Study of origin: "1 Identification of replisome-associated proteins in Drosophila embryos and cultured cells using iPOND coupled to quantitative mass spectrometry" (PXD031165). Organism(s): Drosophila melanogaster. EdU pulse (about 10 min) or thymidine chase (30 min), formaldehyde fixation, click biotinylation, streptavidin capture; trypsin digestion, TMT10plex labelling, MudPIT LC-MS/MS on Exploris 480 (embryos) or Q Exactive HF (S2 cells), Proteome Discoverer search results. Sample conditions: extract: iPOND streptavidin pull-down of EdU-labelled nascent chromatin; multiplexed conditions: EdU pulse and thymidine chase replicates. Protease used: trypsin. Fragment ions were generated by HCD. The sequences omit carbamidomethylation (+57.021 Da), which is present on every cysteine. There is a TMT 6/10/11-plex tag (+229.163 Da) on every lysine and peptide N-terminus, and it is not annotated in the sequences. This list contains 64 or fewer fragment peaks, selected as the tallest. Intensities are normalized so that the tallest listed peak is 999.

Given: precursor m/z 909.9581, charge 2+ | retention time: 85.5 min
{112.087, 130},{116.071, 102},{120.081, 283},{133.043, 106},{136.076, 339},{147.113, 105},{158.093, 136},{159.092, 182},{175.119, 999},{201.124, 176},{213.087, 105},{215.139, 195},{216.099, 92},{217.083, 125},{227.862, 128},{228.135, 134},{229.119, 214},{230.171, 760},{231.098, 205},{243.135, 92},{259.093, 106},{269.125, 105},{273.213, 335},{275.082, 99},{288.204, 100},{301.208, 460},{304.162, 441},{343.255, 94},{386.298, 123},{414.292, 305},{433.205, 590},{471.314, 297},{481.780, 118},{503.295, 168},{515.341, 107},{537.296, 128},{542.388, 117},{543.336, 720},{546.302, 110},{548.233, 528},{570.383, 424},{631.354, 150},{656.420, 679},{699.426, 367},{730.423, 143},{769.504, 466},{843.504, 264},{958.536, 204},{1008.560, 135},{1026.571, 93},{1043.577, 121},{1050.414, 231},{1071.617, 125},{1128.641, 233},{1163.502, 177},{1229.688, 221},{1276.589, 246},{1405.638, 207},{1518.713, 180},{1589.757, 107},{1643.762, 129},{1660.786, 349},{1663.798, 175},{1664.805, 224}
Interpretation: ALELLCNLDDEER
Estimated confidence: near certain, 99%
Modified residues: only the fixed ones
Chemical formula: C73[13C]4H128N19[15N]O28S
Calculated mass: 1817.9032 Da
Mass error: -0.9 ppm
Share of listed intensity explained: 61%
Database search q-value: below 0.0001
Precursor neutral mass: 1817.902 Da
Residues whose order the peaks leave open: C6-N7, L8-D9
Assigned peaks: 112.087 is imm R-NH3, 133.043 is imm C(cam), 158.093 is y1-NH3, 175.119 is y1, 201.124 is LD-CO internal, 215.139 is LE-CO internal, 228.135 is NL internal, 229.119 is LD internal, 230.171 is intact tag, 231.098 is EE-CO internal, 243.135 is LE internal, 259.093 is EE internal, 273.213 is a1, 275.082 is CN internal, 301.208 is b1, 304.162 is y2, 386.298 is a2, 414.292 is b2, 433.205 is y3, 515.341 is a3, 543.336 is b3, 548.233 is y4, 656.420 is b4, 769.504 is b5, 1043.577 is b7, 1050.414 is y8, 1163.502 is y9, 1276.589 is y10, 1405.638 is y11, 1518.713 is y12